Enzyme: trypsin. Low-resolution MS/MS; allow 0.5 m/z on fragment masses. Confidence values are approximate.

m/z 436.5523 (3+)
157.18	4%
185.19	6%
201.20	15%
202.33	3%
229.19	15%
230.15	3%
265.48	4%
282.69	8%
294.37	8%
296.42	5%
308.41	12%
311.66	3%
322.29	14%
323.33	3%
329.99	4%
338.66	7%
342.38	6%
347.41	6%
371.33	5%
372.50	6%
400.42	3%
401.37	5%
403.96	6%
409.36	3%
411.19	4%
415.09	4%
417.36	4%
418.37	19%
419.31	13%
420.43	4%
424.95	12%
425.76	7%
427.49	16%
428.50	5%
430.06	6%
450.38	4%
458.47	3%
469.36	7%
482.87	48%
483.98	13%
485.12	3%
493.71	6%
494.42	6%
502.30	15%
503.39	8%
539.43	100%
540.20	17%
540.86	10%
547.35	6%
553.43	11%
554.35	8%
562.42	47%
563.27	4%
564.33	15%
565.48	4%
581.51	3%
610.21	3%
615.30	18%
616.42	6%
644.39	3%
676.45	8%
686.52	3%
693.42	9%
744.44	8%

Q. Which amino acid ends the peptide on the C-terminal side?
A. Arginine, i.e. R.

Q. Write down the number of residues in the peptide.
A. The peptide has 11 residues.

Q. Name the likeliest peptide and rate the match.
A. AIGEMIENQFR
Certainty: 99%

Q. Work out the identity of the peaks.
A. 322.29 -> y2, 450.38 -> y3, 564.33 -> y4, 693.42 -> y5, 469.36 -> y7^2, 562.42 -> y9^2, 185.19 -> b2, 371.33 -> b4, 502.30 -> b5, 615.30 -> b6, 308.41 -> b6^2, 744.44 -> b7, 547.35 -> y4-NH3, 553.43 -> y9-H2O^2, 565.48 -> y4 isotope, 616.42 -> b6 isotope

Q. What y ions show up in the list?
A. y2, y3, y4, y5, y7 and y9.

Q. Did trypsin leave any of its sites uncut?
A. It has none.

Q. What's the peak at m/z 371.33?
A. That's b4 at m/z 371.33, in other words the first 4 residues (AIGE), charge 1+.

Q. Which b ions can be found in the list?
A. b2, b4, b5, b6 and b7.